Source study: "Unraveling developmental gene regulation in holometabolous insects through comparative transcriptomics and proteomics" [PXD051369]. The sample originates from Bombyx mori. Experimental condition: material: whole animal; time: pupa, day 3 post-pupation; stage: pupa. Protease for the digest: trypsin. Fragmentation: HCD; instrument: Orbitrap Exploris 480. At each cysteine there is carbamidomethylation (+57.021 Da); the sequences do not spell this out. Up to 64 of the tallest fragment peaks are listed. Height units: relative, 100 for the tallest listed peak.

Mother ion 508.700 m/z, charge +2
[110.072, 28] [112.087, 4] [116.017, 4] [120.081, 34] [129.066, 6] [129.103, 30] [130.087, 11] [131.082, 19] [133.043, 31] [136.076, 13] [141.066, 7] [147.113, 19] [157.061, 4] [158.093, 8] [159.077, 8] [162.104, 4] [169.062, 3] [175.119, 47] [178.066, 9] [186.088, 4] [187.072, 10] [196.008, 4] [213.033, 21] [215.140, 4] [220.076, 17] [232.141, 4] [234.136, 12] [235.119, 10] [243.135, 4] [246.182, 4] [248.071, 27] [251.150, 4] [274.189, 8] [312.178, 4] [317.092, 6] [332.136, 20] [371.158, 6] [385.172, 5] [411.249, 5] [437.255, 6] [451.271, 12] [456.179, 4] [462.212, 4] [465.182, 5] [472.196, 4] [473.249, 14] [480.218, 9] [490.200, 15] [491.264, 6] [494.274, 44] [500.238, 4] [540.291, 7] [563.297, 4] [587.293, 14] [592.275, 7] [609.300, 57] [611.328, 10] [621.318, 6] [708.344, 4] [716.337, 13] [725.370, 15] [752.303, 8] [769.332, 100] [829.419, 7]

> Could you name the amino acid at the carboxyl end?
Arginine (R).

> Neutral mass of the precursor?
That works out to 1015.385 Da: (m/z − 1.00728) × 2.

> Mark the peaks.
175.119 y1+, 274.189 y2+, 437.255 y3+, 494.274 y4+, 609.300 y5+, 769.332 y6+, 385.172 y6++, 465.182 y7++, 248.071 b2+, 158.093 y1-NH3+, 592.275 y5-NH3+, 752.303 y6-NH3+, 220.076 a2+, 112.087 imm. R-NH3, 133.043 imm. C(cam), 136.076 imm. Y

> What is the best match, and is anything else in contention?
  SCCN(deam)GYVR 99%

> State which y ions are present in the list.
y1, y2, y3, y4, y5, y6 and y7.

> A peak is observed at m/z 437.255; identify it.
The peak at m/z 437.255 comes from y3+, that is, the last 3 residues (YVR), charge 1+.